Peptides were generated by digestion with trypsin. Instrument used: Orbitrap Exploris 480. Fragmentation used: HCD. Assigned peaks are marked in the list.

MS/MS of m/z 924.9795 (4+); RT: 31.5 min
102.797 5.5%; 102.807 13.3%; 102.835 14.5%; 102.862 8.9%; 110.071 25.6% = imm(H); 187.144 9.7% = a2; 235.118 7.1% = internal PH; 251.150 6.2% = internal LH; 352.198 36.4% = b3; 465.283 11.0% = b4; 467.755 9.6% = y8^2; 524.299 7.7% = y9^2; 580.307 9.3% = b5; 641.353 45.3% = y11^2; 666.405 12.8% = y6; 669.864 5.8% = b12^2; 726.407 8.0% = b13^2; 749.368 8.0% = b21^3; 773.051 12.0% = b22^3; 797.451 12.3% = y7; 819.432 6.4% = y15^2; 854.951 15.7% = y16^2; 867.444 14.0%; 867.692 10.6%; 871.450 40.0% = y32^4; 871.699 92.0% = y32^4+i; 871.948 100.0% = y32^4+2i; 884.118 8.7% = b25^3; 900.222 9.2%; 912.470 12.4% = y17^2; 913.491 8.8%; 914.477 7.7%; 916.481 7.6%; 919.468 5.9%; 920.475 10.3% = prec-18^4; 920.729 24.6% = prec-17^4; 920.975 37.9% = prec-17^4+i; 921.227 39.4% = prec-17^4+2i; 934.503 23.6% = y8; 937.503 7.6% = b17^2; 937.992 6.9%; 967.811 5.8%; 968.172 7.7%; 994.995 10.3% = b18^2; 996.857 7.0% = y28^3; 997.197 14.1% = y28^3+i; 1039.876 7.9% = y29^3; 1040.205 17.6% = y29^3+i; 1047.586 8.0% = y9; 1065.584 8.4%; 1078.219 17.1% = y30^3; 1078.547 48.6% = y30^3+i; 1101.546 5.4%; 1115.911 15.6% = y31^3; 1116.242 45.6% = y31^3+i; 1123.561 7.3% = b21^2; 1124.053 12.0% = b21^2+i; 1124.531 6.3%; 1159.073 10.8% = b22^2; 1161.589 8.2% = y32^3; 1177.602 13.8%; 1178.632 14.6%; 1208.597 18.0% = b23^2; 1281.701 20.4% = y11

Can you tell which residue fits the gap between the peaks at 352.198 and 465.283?
The residue mass of leucine or isoleucine (L/I) is 113.084, which matches the gap of 113.085.

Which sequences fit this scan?
1) TLHLDEGGFRLVINNGHDAGEAVPHLHMHLLAGR [99%]